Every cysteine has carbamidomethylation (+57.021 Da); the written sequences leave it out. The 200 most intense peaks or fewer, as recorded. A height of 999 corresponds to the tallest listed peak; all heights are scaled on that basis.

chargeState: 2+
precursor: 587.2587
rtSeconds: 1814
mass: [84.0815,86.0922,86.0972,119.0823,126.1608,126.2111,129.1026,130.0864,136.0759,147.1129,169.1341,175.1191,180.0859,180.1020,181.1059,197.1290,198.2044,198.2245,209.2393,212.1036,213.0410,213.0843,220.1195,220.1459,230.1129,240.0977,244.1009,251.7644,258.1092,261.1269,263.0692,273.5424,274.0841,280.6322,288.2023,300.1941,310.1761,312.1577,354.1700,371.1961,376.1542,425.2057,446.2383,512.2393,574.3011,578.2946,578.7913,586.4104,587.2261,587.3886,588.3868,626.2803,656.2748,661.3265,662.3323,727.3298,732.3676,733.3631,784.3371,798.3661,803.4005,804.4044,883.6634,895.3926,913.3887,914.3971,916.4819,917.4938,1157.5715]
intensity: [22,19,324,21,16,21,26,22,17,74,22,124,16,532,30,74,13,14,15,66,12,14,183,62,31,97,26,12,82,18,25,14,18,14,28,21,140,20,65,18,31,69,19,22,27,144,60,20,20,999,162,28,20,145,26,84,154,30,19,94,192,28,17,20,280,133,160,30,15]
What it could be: {"LM[+15.9949]DATNSDYK": 0.99}
Mods: oxidation on M2 | Elemental formula: C48H76N12O20S | Theoretical neutral mass: 1172.5020 Da | Error: +0.8 ppm | Protein: Larval serum protein 2 (Lsp2, Q24388) | Protein positions: 588-597 | Species: Drosophila melanogaster | Order not fixed by the main ion series: L1-M2
What each peak is:
mz,ion
84.08,imm(K-NH3)
86.10,imm(L/I)
129.10,y1-H2O
130.09,y1-NH3
136.08,imm(Y)
147.11,y1
197.13,b2-CH4SO
261.13,b2
310.18,y2
312.16,b3-CH4SO
376.15,b3
425.21,y3
512.24,y4
626.28,y5
727.33,y6
798.37,y7
895.39,y8-H2O
913.39,y8
914.40,y8 isotope
Probably co-isolated: QEIAASQEAAR (2+), giving y1 175.12, b2 258.11, b3 371.20, y4 446.24, y6 661.33, y7 732.37, y8 803.40, y9 916.48

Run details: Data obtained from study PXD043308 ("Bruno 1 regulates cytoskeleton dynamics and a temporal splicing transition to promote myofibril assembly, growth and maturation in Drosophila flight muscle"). Material from Drosophila melanogaster was analysed. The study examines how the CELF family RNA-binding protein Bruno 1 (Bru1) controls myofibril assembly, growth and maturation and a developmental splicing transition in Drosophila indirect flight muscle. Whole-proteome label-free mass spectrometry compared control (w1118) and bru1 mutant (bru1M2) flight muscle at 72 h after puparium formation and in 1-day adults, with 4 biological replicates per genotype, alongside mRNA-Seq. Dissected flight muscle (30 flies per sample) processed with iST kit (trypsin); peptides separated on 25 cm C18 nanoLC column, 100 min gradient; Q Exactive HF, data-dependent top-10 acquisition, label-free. Digestion protease: trypsin. Tandem mass spectra were obtained on Q Exactive HF by means of HCD fragmentation.